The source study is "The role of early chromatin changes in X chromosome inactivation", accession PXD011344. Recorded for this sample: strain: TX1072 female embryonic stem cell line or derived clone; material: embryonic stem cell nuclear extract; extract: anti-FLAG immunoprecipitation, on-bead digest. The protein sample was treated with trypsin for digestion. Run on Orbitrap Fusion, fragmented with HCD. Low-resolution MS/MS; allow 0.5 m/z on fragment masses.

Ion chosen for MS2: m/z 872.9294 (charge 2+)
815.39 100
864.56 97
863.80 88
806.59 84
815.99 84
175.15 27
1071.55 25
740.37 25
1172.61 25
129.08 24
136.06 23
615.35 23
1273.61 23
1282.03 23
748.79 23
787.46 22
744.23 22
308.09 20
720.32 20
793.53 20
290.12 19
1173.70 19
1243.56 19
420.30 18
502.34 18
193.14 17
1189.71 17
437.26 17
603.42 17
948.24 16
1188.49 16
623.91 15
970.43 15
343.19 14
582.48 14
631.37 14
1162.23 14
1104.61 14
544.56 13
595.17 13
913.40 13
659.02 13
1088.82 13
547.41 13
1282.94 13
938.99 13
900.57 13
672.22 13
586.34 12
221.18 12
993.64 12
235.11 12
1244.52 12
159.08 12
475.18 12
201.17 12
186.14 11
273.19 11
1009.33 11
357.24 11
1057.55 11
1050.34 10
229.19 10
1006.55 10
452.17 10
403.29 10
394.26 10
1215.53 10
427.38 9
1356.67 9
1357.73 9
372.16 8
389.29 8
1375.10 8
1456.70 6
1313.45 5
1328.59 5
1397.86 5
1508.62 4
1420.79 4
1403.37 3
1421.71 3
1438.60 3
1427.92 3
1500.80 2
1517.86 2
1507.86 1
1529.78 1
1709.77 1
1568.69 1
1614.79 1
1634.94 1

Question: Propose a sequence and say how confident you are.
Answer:
1) GYSFTTTAEREIVRD (prob. 99%)

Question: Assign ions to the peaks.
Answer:
p-H2O(2+)	863.80
b14(2+)	806.59
y9-NH3	1071.55
b7-H2O	740.37
y10-NH3	1172.61
Y immonium	136.06
y11-NH3	1273.61
y6	787.46
b3	308.09
y2 or b3-H2O	290.12
y10-NH3 isotope	1173.70
b11	1243.56
y4	502.34
a2	193.14
y10	1189.71
b4-H2O	437.26
y5	631.37
b2	221.18
b11 isotope	1244.52
y2-NH3	273.19
a11	1215.53
b12	1356.67
b12 isotope	1357.73
y3-NH3	372.16
y3	389.29
a12	1328.59
y12-NH3	1420.79
y12-NH3 isotope	1421.71
b13-NH3	1438.60

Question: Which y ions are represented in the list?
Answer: y3, y4, y5, y6 and y10.

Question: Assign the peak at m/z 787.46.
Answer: The m/z 787.46 peak is y6, meaning the last 6 residues (REIVRD), charge 1+.